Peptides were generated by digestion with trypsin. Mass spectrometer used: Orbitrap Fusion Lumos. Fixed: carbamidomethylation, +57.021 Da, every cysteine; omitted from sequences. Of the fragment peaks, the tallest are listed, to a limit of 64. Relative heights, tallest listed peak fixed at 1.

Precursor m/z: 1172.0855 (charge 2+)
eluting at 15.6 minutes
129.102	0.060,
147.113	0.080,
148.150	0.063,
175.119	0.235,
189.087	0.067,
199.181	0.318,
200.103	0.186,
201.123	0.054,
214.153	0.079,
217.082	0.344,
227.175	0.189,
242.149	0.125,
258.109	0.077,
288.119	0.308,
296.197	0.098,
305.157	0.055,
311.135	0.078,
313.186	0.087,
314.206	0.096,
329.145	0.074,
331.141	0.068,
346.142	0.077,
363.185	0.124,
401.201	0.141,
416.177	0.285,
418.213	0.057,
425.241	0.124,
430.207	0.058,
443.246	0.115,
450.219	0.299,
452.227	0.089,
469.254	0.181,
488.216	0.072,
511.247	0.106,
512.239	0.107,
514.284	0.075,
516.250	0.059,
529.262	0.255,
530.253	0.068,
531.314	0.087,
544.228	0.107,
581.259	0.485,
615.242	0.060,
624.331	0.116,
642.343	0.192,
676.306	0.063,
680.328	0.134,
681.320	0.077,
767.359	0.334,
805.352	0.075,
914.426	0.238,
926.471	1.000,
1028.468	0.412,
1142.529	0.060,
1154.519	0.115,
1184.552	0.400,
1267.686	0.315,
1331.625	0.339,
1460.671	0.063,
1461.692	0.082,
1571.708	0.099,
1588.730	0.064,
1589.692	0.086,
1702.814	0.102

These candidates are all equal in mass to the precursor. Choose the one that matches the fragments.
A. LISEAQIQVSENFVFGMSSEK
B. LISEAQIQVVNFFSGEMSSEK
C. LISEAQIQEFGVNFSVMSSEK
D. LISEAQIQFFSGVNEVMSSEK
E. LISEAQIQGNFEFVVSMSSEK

LISEAQIQEFGVNFSVMSSEK, labeled C. Matched ions (b and y): 11 for A, 11 for B, 17 for C, 12 for D and 13 for E.

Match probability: 0.99
Identified fragments: y1-H2O (129.102), y1 (147.113), internal-SE-CO (189.087), a2 (199.181), internal-AQ (200.103), internal-IS (201.123), internal-QI-CO (214.153), internal-SE (217.082), b2 (227.175), internal-QI (242.149), internal-QE (258.109), internal-SEA (288.119), b3-H2O (296.197), internal-EAQ-H2O (311.135), internal-AQI (313.186), b3 (314.206), internal-EAQ (329.145), y3 (363.185), internal-ISEA (401.201), internal-SEAQ (416.177), b4-H2O (425.241), b4 (443.246), y4 (450.219), b5 (514.284), y5 (581.259), b6-H2O (624.331), b6 (642.343), y6 (680.328), y7 (767.359), y8 (914.426), y9 (1028.468), y11 (1184.552), y12 (1331.625), y13 (1460.671), y14-NH3 (1571.708), y14 (1588.730)